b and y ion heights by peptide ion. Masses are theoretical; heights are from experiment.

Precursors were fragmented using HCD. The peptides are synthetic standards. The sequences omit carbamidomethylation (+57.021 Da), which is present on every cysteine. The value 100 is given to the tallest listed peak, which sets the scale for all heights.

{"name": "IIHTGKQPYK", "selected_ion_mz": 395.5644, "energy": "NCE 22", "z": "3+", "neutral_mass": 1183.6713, "m_z": [147.113, 204.118, 227.175, 310.176, 325.703, 360.706, 364.234, 407.229, 411.229, 465.282, 479.759, 519.790, 522.303, 535.287, 536.301, 650.398, 821.452], "relInt": [7, 1, 12, 1, 5, 2, 6, 28, 14, 2, 100, 2, 2, 2, 55, 7, 5], "assignment": ["y1", "y3++", "b2", "y2", "b6++", "y6++", "b3", "y3", "y7++", "b4", "y8++", "b9++", "b5", "y4", "y9++", "b6", "y7"]}

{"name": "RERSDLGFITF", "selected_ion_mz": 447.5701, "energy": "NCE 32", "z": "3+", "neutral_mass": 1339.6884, "m_z": [166.086, 221.630, 265.146, 267.134, 286.151, 322.659, 379.201, 407.712, 481.246, 529.284, 537.788, 588.312, 644.311, 814.417, 961.485], "relInt": [55, 1, 1, 18, 2, 25, 2, 26, 100, 1, 32, 9, 1, 4, 8], "assignment": ["y1", "b3++", "b4++", "y2", "b2", "b5++", "b6++", "b7++", "b8++", "b4", "b9++", "b10++", "b5", "b7", "b8"]}

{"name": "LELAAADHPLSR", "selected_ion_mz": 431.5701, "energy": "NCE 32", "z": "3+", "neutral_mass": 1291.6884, "m_z": [175.119, 236.648, 243.134, 262.151, 305.177, 356.218, 362.690, 375.235, 398.209, 433.728, 469.246, 472.288, 525.788, 590.309, 609.347, 724.374, 795.411, 866.448, 937.485], "relInt": [18, 5, 75, 7, 25, 7, 11, 7, 31, 78, 88, 100, 55, 12, 59, 22, 23, 27, 15], "assignment": ["y1", "y4++", "b2", "y2", "y5++", "b3", "y6++", "y3", "y7++", "y8++", "y9++", "y4", "y10++", "y11++", "y5", "y6", "y7", "y8", "y9"]}

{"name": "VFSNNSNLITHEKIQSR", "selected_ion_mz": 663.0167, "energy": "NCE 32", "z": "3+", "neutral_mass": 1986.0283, "m_z": [175.119, 247.144, 262.151, 316.198, 334.176, 390.210, 449.249, 499.773, 503.294, 556.315, 612.857, 631.389, 669.878, 713.394, 760.431, 763.337, 770.416, 827.437, 870.953, 897.490, 944.487, 998.538, 1111.622, 1224.706, 1338.749, 1425.781], "relInt": [4, 21, 4, 1, 2, 7, 4, 10, 9, 8, 8, 10, 13, 21, 10, 1, 19, 18, 100, 14, 17, 30, 13, 4, 3, 1], "assignment": ["y1", "b2", "y2", "y5++", "b3", "y3", "y7++", "y8++", "y4", "y9++", "y10++", "y5", "y11++", "y12++", "y6", "b7", "y13++", "y14++", "y15++", "y7", "y16++", "y8", "y9", "y10", "y11", "y12"]}

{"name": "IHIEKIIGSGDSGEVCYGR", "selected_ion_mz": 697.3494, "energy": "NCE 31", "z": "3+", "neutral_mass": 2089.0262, "m_z": [175.119, 232.140, 251.150, 364.234, 395.204, 555.234, 582.325, 621.372, 654.303, 718.873, 734.456, 783.345, 799.386, 840.367, 863.907, 920.449, 927.399, 1099.447, 1243.501, 1356.585], "relInt": [21, 9, 100, 27, 19, 60, 8, 7, 57, 8, 17, 21, 11, 43, 9, 35, 52, 24, 51, 11], "assignment": ["y1", "y2", "b2", "b3", "y3", "y4", "b11++", "b5", "y5", "b14++", "b6", "y6", "y15++", "y7", "y16++", "y17++", "y8", "y10", "y12", "y13"]}